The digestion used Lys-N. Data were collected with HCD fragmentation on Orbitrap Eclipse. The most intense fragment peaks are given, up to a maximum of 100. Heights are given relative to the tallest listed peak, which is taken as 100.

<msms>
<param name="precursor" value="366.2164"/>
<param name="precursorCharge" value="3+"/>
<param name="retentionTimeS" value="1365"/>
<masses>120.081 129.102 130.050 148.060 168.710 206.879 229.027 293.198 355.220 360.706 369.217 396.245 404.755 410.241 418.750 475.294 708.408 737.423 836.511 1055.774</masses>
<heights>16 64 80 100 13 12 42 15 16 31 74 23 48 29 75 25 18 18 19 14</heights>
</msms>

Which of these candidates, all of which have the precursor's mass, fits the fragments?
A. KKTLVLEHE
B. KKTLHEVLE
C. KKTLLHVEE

Chosen: B (KKTLHEVLE). A count of matched b and y ions gives 3 for A, 6 for B and 3 for C.

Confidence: very high
Annotation: 148.060 y1, 129.102 b2++, 737.423 b6, 369.217 b6++, 418.750 b7++, 475.294 b8++, 130.050 y1-H2O, 360.706 b6-NH3++, 410.241 b7-NH3++